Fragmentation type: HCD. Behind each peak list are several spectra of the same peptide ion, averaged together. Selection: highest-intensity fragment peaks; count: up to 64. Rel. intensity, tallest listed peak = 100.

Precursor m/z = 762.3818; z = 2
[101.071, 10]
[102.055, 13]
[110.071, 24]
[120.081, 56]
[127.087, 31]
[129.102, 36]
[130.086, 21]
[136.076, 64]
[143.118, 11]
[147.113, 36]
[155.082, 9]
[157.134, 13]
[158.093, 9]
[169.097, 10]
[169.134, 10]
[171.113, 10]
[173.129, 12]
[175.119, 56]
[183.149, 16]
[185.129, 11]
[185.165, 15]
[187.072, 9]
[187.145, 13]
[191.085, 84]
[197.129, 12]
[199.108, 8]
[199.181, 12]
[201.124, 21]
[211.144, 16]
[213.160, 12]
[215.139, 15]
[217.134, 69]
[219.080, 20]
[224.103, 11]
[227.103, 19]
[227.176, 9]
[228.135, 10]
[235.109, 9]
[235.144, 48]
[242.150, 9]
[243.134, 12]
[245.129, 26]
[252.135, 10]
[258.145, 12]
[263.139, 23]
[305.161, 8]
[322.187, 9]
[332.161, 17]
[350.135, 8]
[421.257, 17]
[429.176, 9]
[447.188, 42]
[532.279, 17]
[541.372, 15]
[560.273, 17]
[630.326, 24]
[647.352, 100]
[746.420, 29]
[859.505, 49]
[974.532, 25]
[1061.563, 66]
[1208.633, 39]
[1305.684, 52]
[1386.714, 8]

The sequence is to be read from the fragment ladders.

The neutral mass of the precursor (m/z 762.3818, 2+) is 1522.749 Da.

y series read C-terminus first; origin at water plus a proton (19.018):
y1 175.119: +156.101 = R
y2 322.187: +147.068 = F
y3 421.257: +99.070 = V
y5 647.352: +226.095 = a gap that fits E + P (order open)
y6 746.420: +99.068 = V
y7 859.505: +113.085 = L/I
y8 974.532: +115.027 = D
y9 1061.563: +87.031 = S
y10 1208.633: +147.070 = F
y11 1305.684: +97.051 = P
From the end of the y ladder to the whole peptide (MH+): 218.07 = a gap that fits A + M(+15.99), or M + S (order open)

Reading, N- to C-terminus: [218.07 Da]PFSDLV[226.095 Da]VFR (unresolved stretches are given as masses). Any L could be I.

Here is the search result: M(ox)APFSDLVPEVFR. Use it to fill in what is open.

The gap of 218.07 is M(ox)A, calculated 218.073.
The gap of 226.095 is PE, calculated 226.095.
The peptide's calculated mass is 1522.749 Da.

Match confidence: confident
Identified fragments: imm(E) = 102.055, imm(F) = 120.081, b2-CH4SO = 155.082, y1-NH3 = 158.093, int(AP) = 169.097, int(VP-CO) = 169.134, y1 = 175.119, int(LV-CO) = 185.165, a2 = 191.085, int(VP) = 197.129, int(PE-CO) = 199.108, int(LV) = 213.160, int(PF-CO) = 217.134, b2 = 219.080, int(PE) = 227.103, int(FS) = 235.109, int(PF) = 245.129, b3-CH4SO = 252.135, y2-NH3 = 305.161, y2 = 322.187, int(PFS) = 332.161, int(FSD) = 350.135, y3 = 421.257, int(PFSD) = 447.188, int(PFSDL) = 560.273, y5-NH3 = 630.326, y5 = 647.352, y6 = 746.420, y7 = 859.505, y8 = 974.532, y9 = 1061.563, y10 = 1208.633, y11 = 1305.684